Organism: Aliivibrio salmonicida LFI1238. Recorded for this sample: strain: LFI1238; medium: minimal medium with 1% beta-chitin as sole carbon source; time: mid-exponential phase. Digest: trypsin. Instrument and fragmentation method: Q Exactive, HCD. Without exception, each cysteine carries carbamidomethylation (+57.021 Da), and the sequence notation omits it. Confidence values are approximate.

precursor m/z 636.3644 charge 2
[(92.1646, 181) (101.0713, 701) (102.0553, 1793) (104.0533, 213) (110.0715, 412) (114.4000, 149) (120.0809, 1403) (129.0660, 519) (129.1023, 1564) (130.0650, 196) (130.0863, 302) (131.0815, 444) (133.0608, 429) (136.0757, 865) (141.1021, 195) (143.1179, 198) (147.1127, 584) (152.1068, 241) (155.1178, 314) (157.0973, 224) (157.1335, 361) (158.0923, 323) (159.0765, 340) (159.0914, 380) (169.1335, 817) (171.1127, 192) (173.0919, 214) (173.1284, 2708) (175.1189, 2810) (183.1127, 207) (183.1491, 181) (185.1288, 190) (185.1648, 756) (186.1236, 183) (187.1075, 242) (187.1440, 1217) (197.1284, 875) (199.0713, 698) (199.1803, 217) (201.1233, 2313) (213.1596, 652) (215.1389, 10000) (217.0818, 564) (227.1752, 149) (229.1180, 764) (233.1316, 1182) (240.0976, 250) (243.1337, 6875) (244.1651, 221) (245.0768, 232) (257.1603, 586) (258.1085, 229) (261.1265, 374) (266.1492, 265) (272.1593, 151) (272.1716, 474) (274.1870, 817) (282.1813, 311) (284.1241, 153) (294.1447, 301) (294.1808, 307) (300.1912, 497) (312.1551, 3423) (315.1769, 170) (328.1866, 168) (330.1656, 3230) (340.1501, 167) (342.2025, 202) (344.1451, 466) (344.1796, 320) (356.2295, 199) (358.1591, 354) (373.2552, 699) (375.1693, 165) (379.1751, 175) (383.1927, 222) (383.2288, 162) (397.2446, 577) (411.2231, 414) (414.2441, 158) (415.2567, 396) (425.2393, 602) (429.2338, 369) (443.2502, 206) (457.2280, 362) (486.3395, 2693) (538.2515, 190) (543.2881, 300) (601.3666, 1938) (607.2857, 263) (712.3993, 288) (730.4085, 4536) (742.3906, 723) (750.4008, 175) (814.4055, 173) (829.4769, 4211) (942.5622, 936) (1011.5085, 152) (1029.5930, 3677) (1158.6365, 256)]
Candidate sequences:
  LESLVEDLVVR 99%
Modifications: none
Theoretical neutral mass: 1270.7133 Da
Mass error: +0.8 ppm
Protein match: Chaperone protein DnaK (dnaK, B6EKA1)
Location: 304-314
Assignments:
175.1189  y1
274.1870  y2
373.2552  y3
486.3395  y4
601.3666  y5
730.4085  y6
829.4769  y7
942.5622  y8
1029.5930  y9
1158.6365  y10
243.1337  b2
330.1656  b3
443.2502  b4
158.0923  y1-NH3
257.1603  y2-NH3
356.2295  y3-NH3
712.3993  y6-H2O
312.1551  b3-H2O
425.2393  b4-H2O
215.1389  a2
415.2567  a4
173.1284  int(SL-CO)
183.1127  int(SL-H2O)
185.1648  int(LV-CO)
199.0713  int(ES-H2O)
201.1233  int(SL)
213.1596  int(LV)
217.0818  int(ES)
229.1180  int(VE)
245.0768  int(ED)
282.1813  int(SLV-H2O)
300.1912  int(SLV)
328.1866  int(DLV)
340.1501  int(EDL-H2O)
342.2025  int(LVE)
344.1451  int(VED)
358.1591  int(EDL)
429.2338  int(ESLV)
457.2280  int(LVED)
102.0553  imm. E